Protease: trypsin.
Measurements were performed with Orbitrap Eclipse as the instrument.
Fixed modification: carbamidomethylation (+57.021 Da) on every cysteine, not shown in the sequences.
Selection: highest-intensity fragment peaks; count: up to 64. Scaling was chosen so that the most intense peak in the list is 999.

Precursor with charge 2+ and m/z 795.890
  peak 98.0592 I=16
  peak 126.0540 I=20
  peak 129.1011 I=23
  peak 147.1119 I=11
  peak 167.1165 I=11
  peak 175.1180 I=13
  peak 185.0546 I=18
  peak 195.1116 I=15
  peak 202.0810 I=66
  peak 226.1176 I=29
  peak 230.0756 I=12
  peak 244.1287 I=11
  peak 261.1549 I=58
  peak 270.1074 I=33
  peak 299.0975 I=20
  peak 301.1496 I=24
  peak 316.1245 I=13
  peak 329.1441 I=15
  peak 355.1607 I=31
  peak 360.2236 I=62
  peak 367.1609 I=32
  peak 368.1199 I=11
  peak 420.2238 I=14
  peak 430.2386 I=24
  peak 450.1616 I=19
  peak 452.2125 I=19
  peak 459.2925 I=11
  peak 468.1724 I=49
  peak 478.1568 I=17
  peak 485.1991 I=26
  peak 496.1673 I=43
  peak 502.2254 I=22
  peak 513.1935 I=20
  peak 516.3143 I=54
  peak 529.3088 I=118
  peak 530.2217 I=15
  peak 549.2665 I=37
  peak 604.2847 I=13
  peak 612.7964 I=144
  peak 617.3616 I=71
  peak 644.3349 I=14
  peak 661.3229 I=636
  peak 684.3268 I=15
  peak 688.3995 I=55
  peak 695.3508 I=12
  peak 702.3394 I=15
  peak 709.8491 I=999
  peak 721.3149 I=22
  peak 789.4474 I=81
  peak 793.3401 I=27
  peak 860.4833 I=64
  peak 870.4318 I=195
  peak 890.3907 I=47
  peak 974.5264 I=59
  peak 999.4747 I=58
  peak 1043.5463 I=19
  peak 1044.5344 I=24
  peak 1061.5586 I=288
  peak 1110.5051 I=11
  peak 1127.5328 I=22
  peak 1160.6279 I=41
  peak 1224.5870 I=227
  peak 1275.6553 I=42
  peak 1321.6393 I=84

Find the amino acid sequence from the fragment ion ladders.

The precursor m/z of 795.890 at charge 2+ translates to a neutral mass of 1589.765 Da.

Take water plus a proton (19.018) as the start and read the y series from the C-terminus:
y1 147.1119: +128.0941 = K
y2 261.1549: +114.0430 = N
y3 360.2236: +99.0687 = V
y4 459.2925: +99.0689 = V
y5 516.3143: +57.0218 = G
y6 617.3616: +101.0473 = T
y7 688.3995: +71.0379 = A
y8 789.4474: +101.0479 = T
y9 860.4833: +71.0359 = A
y10 974.5264: +114.0431 = N
y11 1061.5586: +87.0322 = S
y12 1160.6279: +99.0693 = V
y13 1275.6553: +115.0274 = perhaps D
Last y ion to whole peptide (MH+): 315.12 = maybe E + W; order not shown

b series read N-terminus first; origin at a proton (1.007):
b2 202.0810: +201.0737 = maybe N + S; order not shown
b3 316.1245: +114.0435 = N
b5 530.2217: +214.0972 = maybe D + V; order not shown

These singly charged ions give only part of the sequence: {201.0737}N{115.0274}VSNATATGVVNK.

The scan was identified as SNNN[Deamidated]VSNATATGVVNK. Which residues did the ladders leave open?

- SN: calculated 201.075, observed 201.0737
- N[Deamidated]: calculated 115.027, observed 115.0274
Peptide mass: 1589.765 Da (calculated).

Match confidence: 0.98
Peak annotations:
| m/z | ion |
|---|---|
| 147.1119 | y1 |
| 261.1549 | y2 |
| 360.2236 | y3 |
| 459.2925 | y4 |
| 516.3143 | y5 |
| 617.3616 | y6 |
| 688.3995 | y7 |
| 789.4474 | y8 |
| 860.4833 | y9 |
| 974.5264 | y10 |
| 1061.5586 | y11 |
| 1160.6279 | y12 |
| 1275.6553 | y13 |
| 695.3508 | y14++ |
| 202.0810 | b2 |
| 316.1245 | b3 |
| 530.2217 | b5 |
| 129.1011 | y1-H2O |
| 244.1287 | y2-NH3 |
| 1043.5463 | y11-H2O |
| 1044.5344 | y11-NH3 |
| 185.0546 | b2-NH3 |
| 299.0975 | b3-NH3 |
| 513.1935 | b5-NH3 |
| 502.2254 | a5 |
| 301.1496 | internal VSN |
| 329.1441 | internal NN[Deamidated]V |